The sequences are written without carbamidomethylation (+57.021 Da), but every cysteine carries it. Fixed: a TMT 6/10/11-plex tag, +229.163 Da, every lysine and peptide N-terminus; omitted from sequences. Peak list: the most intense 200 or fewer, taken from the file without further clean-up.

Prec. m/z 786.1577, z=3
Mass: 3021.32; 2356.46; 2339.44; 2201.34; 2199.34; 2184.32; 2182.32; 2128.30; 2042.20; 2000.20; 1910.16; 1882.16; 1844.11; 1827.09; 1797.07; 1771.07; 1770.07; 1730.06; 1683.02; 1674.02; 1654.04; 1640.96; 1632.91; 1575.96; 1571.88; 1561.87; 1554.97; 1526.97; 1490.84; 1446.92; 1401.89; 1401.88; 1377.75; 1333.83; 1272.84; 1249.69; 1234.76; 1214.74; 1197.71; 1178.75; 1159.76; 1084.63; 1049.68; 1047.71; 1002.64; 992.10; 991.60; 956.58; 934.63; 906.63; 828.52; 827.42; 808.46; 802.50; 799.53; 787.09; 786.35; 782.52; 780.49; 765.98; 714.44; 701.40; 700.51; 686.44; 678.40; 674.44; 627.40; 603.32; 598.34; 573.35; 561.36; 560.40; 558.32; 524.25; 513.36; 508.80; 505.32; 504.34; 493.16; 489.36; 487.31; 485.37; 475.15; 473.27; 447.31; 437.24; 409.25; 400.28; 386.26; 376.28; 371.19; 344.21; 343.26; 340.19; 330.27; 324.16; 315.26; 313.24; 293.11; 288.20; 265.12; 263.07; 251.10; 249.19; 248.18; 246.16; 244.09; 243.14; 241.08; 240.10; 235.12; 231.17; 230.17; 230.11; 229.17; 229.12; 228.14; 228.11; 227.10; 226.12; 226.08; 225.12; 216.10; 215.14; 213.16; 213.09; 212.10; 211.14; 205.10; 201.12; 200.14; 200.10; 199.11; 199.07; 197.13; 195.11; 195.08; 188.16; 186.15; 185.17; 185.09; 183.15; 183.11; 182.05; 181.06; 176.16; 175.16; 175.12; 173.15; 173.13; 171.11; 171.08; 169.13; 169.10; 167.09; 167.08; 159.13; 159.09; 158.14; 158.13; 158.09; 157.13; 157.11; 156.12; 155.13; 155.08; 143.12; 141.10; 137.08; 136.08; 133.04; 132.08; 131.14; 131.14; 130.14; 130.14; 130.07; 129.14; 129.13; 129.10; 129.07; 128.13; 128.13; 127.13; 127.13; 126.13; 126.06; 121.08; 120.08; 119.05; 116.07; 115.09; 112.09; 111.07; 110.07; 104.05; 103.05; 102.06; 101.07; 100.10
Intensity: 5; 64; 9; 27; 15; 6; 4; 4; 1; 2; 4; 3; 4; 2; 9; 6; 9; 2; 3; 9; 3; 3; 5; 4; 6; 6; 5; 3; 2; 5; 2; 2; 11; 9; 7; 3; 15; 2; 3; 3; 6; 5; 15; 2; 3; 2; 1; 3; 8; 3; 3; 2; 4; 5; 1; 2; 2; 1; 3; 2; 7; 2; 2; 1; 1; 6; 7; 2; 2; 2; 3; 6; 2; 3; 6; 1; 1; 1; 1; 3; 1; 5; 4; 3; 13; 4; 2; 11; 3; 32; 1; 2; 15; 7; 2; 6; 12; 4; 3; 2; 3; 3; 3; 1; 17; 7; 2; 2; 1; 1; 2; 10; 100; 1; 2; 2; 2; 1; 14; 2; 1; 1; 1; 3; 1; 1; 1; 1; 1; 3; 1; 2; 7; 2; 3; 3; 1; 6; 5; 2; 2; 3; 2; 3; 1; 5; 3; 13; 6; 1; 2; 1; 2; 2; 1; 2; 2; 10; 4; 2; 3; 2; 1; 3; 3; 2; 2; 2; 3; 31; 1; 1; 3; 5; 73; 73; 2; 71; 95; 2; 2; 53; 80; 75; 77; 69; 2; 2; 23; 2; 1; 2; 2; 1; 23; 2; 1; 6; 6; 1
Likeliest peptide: LGINSLQELKQNIAK [very high]
PTMs: only the fixed ones
Molecular formula: C97[13C]12H189N24[15N]3O29
Theoretical neutral mass: 2355.4458 Da
Intensity explained: 63%
Organism: Homo sapiens
Stretches of unproven order: L6-Q7
Fragment annotation: 376.28 y1 | 447.31 y2 | 560.40 y3 | 674.44 y4 | 802.50 y5 | 1159.76 y6 | 1272.84 y7 | 1401.89 y8 | 1730.06 y11 | 1844.11 y12 | 343.26 b1 | 400.28 b2 | 513.36 b3 | 627.40 b4 | 714.44 b5 | 1084.63 b8 | 1197.71 b9 | 1554.97 b10 | 1683.02 b11 | 1797.07 b12 | 1910.16 b13 | 1827.09 y12-NH3 | 315.26 a1 | 485.37 a3 | 686.44 a5 | 1526.97 a10 | 1882.16 a13 | 2356.46 p | 101.07 Imm-Q | 102.06 Imm-E | 230.17 intact tag | 126.13 tag reporter | 127.13 tag reporter | 127.13 tag reporter | 128.13 tag reporter | 128.13 tag reporter | 129.13 tag reporter | 129.14 tag reporter | 130.14 tag reporter | 130.14 tag reporter | 131.14 tag reporter | 131.14 tag reporter | 231.17 intact tag iso1

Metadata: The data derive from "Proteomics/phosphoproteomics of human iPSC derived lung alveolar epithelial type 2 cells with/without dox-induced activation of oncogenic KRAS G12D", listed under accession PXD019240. Species: Homo sapiens. Experimental condition: strain: iPSC line with NKX2-1 GFP and SFTPC tdTomato reporters; material: iPSC-derived alveolar epithelial type 2 cells; genotype: doxycycline-inducible KRAS G12D in AAVS1; extract: whole proteome; tmt mix: doxycycline vs vehicle. Digestion enzyme: trypsin. MS instrument: Q Exactive HF-X. Peaks come from MaxQuant's processed lists, in which most multiply charged fragments are given as 1+.